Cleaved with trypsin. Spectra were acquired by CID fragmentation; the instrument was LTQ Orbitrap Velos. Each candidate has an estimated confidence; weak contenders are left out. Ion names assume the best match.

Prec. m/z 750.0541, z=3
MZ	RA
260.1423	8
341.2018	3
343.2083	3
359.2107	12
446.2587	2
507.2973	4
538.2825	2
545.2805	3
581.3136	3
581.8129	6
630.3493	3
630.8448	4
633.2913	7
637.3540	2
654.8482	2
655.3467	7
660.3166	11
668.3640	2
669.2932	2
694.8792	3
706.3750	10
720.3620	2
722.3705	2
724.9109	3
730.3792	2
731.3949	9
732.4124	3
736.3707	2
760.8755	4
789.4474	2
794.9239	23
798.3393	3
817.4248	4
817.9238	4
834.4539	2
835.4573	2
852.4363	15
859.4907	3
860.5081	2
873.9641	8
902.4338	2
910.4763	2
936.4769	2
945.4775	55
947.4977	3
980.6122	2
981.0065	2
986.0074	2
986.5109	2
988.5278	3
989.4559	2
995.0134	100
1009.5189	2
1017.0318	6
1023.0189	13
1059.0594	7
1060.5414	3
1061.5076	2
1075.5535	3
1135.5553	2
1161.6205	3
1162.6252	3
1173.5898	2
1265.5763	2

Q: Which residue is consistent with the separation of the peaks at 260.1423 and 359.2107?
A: Gap 99.0684: valine (V), residue mass 99.0684.

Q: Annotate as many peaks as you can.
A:
446.2587  y4
731.3949  y7
859.4907  y8
988.5278  y9
1075.5535  y10
538.2825  y10++
630.3493  y12++
694.8792  y13++
794.9239  y15++
852.4363  y16++
945.4775  y17++
995.0134  y18++
1059.0594  y19++
706.3750  y19+++
260.1423  b2
359.2107  b3
545.2805  b4
660.3166  b5
1173.5898  b10
1023.0189  b18++
936.4769  y17-H2O++
986.0074  y18-H2O++
986.5109  y18-NH3++
341.2018  b3-H2O

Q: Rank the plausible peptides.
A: MKVWDSLEALSEKGEVLEGK
How sure: confident
Next best: n/a